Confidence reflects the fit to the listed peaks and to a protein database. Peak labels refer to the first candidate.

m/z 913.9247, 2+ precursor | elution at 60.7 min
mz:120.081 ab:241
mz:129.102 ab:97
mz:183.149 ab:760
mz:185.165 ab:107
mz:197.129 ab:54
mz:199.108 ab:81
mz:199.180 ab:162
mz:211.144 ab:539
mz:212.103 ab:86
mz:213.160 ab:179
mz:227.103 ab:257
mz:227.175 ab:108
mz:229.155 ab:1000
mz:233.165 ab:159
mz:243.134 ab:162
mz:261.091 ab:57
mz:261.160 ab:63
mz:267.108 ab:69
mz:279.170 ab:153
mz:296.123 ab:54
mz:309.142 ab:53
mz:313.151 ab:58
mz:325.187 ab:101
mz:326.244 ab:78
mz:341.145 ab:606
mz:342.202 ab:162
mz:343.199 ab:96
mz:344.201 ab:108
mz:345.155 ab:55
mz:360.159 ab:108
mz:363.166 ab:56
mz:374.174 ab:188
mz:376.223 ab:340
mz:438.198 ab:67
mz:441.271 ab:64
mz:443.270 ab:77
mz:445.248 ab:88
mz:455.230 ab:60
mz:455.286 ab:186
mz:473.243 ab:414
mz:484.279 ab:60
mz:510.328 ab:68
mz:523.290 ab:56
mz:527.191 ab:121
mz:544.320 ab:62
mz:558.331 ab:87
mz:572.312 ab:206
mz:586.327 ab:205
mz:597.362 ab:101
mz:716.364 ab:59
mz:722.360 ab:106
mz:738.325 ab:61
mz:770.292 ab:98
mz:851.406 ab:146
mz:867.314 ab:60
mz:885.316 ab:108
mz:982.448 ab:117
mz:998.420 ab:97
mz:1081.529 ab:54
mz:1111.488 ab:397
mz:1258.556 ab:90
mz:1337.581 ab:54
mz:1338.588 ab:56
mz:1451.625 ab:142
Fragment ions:
120.081	imm. F
211.144	y2-H2O
229.155	y2
233.165	a2
261.160	b2
325.187	y3-H2O
341.145	int. PEN
342.202	int. ILD
343.199	y3
438.198	int. PENP
527.191	int. HEME
1258.556	b10
1338.588	y11
Putative peptide: FILDGWHEMEPENPL (75%); alternatively anything else (25%)
Precursor neutral mass: 1825.835 Da

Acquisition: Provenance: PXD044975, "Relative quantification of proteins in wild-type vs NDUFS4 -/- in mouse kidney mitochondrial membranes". The analysed material came from Mus musculus. The protease here was trypsin. The instrument was Q Exactive HF, and the fragmentation method was HCD.